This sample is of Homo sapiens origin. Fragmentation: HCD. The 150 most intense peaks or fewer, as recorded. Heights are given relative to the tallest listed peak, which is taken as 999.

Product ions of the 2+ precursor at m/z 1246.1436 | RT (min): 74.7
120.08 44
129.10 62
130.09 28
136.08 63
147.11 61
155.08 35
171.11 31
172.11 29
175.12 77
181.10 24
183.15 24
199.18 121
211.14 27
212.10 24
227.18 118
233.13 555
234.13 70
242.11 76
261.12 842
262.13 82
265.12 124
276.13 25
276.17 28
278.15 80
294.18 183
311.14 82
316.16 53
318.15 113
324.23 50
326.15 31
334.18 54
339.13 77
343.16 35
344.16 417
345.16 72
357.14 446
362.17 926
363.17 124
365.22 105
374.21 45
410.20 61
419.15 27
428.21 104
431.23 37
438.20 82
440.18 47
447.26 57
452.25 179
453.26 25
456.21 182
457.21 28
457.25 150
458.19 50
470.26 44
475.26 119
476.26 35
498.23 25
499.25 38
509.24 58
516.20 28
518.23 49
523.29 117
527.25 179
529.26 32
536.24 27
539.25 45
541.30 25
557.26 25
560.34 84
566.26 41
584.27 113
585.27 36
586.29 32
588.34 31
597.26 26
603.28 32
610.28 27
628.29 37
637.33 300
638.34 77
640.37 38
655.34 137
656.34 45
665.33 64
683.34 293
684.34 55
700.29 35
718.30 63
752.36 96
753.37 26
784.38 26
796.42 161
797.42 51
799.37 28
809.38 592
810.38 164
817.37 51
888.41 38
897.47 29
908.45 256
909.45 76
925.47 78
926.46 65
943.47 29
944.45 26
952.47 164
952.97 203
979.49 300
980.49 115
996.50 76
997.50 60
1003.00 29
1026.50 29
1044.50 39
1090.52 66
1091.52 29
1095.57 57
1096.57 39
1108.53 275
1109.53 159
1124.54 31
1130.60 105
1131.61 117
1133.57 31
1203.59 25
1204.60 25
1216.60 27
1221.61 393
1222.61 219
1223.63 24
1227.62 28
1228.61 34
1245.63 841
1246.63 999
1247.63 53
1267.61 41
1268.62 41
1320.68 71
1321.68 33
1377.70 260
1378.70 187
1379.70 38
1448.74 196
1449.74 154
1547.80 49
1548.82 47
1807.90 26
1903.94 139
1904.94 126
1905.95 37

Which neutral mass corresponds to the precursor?
Mass (neutral) 2490.273 Da, computed as (m/z − 1.00728) × 2.

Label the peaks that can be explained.
- int. PYT, 362.17
- y8, 809.38
- int. PGSD, 357.14
- int. PYT-H2O, 344.16
- y12, 1221.61
- y6, 637.33
- y10, 979.49
- y11, 1108.53
- y14, 1377.70
- y9, 908.45
- y12 M+1, 1222.61
- y20²⁺ M+1, 952.97
- y15, 1448.74
- y14 M+1, 1378.70
- y2, 294.18
- int. PGSDV, 456.21
- int. PGSDVA, 527.25
- y4, 452.25
- y8 M+1, 810.38
- y20²⁺, 952.47
- y11 M+1, 1109.53
- y15 M+1, 1449.74
- y20, 1903.94
- y20 M+1, 1904.94
- int. PYT M+1, 363.17
- a2, 199.18
- int. LPYT, 475.26
- b2, 227.18
- y5, 523.29
- y10 M+1, 980.49
- y3, 365.22
- y7, 752.36
- a5, 560.34
- y6 M+1, 638.34
- y9 M+1, 909.45
- int. PGS, 242.11
- int. PYT-H2O M+1, 345.16
- y13, 1320.68
- y11-H2O, 1090.52
- Y immonium, 136.08
- y1-H2O, 129.10
- y1, 147.11
- b3, 324.23
- y16, 1547.80
- int. LPY, 374.21
- F immonium, 120.08
- y14 M+2, 1379.70
- y20 M+2, 1905.95
- int. LPYT M+1, 476.26
- int. TPGS, 343.16
- y13 M+1, 1321.68
- int. PYTPGS, 603.28
- y23-NH3²⁺, 1124.54
- b5, 588.34
- y21²⁺, 1003.00
- y20-H2O²⁺, 943.47
- y11-H2O M+1, 1091.52
- y1-NH3, 130.09
- int. PGSDV M+1, 457.21
- y2-H2O, 276.17
- y7 M+1, 753.37
- y4 M+1, 453.26

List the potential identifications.
LLPYTPGSDVAGVIEAVGDNASAFK (0.99)

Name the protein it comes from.
Quinone oxidoreductase (CRYZ, Q08257), residues 64 to 88.

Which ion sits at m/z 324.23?
The ion b3 gives the peak at m/z 324.23; it corresponds to the first 3 residues (LLP), charge 1+.

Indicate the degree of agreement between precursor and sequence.
The m/z should be 1246.1394 in theory, so the error is +3.4 ppm.

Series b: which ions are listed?
b2, b3 and b5.